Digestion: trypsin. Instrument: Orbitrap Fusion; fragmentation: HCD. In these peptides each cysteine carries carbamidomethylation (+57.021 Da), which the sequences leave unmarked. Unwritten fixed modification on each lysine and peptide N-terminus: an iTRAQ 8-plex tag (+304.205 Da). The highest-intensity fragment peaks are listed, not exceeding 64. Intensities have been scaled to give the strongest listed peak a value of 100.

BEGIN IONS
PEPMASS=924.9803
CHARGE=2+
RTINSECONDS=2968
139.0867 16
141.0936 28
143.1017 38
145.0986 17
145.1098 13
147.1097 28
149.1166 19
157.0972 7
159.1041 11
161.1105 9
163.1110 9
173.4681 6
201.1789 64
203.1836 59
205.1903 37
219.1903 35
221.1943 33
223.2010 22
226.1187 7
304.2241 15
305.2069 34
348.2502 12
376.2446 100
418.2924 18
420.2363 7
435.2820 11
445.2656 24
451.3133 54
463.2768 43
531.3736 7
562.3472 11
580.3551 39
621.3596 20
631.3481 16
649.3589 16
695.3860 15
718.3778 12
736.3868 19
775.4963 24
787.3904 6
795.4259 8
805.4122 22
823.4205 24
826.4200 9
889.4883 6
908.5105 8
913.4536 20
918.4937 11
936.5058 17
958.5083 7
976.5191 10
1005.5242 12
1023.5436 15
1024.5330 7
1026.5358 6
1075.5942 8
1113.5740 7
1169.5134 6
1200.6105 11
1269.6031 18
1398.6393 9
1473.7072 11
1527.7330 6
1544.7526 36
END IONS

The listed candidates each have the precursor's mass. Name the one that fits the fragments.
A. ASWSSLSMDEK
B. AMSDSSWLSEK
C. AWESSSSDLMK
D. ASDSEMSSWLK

A; ASWSSLSMDEK.

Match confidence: almost certain, 99%
Annotated peaks: 348.2502 = a1; 376.2446 = b1; 435.2820 = a2; 445.2656 = b2-18; 451.3133 = y1; 463.2768 = b2; 562.3472 = y2-18; 580.3551 = y2; 621.3596 = a3; 631.3481 = b3-18; 649.3589 = b3; 695.3860 = y3; 718.3778 = b4-18; 736.3868 = b4; 795.4259 = a5; 805.4122 = b5-18; 823.4205 = b5; 826.4200 = y4; 908.5105 = a6; 913.4536 = y5; 918.4937 = b6-18; 936.5058 = b6; 1005.5242 = b7-18; 1023.5436 = b7; 1026.5358 = y6; 1113.5740 = y7; 1200.6105 = y8; 1269.6031 = b9; 1398.6393 = b10; 1473.7072 = y10